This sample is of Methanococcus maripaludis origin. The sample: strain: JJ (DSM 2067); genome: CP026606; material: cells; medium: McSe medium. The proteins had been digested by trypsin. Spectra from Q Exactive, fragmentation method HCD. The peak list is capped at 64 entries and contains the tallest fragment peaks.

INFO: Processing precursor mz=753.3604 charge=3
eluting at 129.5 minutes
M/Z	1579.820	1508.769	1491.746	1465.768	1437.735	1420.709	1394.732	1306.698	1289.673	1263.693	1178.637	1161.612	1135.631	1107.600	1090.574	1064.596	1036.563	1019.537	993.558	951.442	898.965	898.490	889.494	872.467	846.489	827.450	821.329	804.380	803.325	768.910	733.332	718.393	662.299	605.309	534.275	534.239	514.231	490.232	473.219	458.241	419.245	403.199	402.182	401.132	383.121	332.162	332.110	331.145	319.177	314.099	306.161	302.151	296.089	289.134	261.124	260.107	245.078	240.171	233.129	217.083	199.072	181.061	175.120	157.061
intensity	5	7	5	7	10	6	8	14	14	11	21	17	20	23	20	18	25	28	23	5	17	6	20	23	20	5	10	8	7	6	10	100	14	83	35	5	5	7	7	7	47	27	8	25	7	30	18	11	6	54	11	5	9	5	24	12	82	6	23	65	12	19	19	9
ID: DESSPYAAMQAAFK[Carbamyl]IADLMR
P(correct): 90%
Mods: carbamylation on K14
Molecular formula: C97H152N26O32S2
Monoisotopic mass: 2257.0507 Da
Share of listed intensity explained: 79%
Cleavages seen: 16 of 19
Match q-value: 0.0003
Protein: Small ribosomal subunit protein uS11 (rps11, Q6LXM9)
Residues: 44-63
Species: Methanococcus maripaludis
Residues whose order the peaks leave open: D1-E2, S4-Y6
Assigned peaks: 175.120 -> y1; 217.083 -> a2; 233.129 -> internal PY-CO; 245.078 -> b2; 260.107 -> internal MQ; 261.124 -> internal PY; 289.134 -> y2-NH3; 306.161 -> y2; 314.099 -> b3-H2O; 319.177 -> internal FK[Carbamyl]; 331.145 -> internal AMQ; 332.110 -> b3; 332.162 -> internal PYA; 401.132 -> b4-H2O; 402.182 -> internal AAMQ; 403.199 -> internal PYAA; 419.245 -> y3; 534.239 -> internal PYAAM; 534.275 -> y4; 605.309 -> y5; 662.299 -> internal PYAAMQ; 718.393 -> y6; 803.325 -> b8-H2O; 821.329 -> b8; 872.467 -> y7-NH3; 889.494 -> y7; 1019.537 -> y8-NH3; 1036.563 -> y8; 1090.574 -> y9-NH3; 1107.600 -> y9; 1161.612 -> y10-NH3; 1178.637 -> y10; 1289.673 -> y11-NH3; 1306.698 -> y11; 1420.709 -> y12-NH3; 1437.735 -> y12; 1491.746 -> y13-NH3; 1508.769 -> y13; 1579.820 -> y14